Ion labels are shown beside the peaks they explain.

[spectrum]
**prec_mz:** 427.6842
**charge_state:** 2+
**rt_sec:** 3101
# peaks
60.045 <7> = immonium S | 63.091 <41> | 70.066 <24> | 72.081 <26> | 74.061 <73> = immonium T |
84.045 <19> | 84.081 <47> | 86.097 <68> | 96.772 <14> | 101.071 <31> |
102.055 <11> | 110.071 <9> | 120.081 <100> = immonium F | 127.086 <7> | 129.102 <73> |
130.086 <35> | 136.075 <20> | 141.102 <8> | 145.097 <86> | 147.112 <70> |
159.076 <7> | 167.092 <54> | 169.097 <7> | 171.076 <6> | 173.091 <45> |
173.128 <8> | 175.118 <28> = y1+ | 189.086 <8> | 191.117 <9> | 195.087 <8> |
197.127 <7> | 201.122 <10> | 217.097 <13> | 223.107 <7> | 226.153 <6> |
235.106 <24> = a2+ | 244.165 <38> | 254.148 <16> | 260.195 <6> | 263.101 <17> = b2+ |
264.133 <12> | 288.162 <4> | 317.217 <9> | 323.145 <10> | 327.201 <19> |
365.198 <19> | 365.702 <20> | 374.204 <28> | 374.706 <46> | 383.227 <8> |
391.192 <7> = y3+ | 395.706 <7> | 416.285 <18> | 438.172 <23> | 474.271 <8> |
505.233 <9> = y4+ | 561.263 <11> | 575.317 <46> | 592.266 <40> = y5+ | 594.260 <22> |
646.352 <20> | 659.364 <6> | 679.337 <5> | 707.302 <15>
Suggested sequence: FDSNTDR [98%]
Modified residues: none; Error: -3.2 ppm; Explained intensity: 20%; Cleavages seen: 4 of 6; Precursor neutral mass: 853.354 Da

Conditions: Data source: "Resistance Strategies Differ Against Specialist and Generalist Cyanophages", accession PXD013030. The sample: organism: Synechococcus; treatment: cyanophage infection. Digestion was done with trypsin. Peptides were fragmented with HCD and the spectra were recorded on Q Exactive.